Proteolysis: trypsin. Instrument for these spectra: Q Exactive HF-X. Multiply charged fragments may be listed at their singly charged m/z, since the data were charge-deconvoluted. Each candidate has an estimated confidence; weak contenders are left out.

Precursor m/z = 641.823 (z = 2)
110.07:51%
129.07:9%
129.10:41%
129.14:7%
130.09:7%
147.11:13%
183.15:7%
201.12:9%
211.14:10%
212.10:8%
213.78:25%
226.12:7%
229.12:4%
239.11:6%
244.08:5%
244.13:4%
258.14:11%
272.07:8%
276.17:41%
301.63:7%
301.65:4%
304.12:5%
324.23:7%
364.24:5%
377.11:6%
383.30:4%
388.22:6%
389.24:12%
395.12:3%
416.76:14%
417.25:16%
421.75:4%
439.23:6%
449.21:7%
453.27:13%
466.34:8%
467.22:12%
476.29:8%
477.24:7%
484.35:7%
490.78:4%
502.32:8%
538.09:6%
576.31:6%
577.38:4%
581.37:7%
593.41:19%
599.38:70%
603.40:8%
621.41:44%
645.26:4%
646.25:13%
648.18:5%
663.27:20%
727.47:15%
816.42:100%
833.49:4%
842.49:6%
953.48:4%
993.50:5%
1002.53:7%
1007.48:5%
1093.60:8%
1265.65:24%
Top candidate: DITHPINTDTR
How sure: 0.90
PTMs: none
Elemental formula: C53H87N17O20
Matched intensity: 30%
Cleavages seen: 4 of 10
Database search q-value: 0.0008
Order taken from the database: D1-I2, P5-D9, T10-R11
Annotated peaks:
110.07:51% [imm. H]
129.07:9% [none]
129.10:41% [none]
129.14:7% [none]
130.09:7% [none]
147.11:13% [none]
183.15:7% [none]
201.12:9% [a2]
211.14:10% [none]
212.10:8% [none]
213.78:25% [none]
226.12:7% [none]
229.12:4% [b2]
239.11:6% [none]
244.08:5% [none]
244.13:4% [none]
258.14:11% [none]
272.07:8% [none]
276.17:41% [y2]
301.63:7% [none]
301.65:4% [none]
304.12:5% [none]
324.23:7% [none]
364.24:5% [none]
377.11:6% [none]
383.30:4% [none]
388.22:6% [none]
389.24:12% [none]
395.12:3% [none]
416.76:14% [none]
417.25:16% [none]
421.75:4% [none]
439.23:6% [a4]
449.21:7% [b4-H2O]
453.27:13% [none]
466.34:8% [none]
467.22:12% [b4]
476.29:8% [none]
477.24:7% [y8^2]
484.35:7% [none]
490.78:4% [none]
502.32:8% [none]
538.09:6% [none]
576.31:6% [none]
577.38:4% [none]
581.37:7% [none]
593.41:19% [none]
599.38:70% [none]
603.40:8% [none]
621.41:44% [none]
645.26:4% [none]
646.25:13% [none]
648.18:5% [none]
663.27:20% [none]
727.47:15% [none]
816.42:100% [y7]
833.49:4% [none]
842.49:6% [none]
953.48:4% [y8]
993.50:5% [none]
1002.53:7% [none]
1007.48:5% [b9]
1093.60:8% [none]
1265.65:24% [none]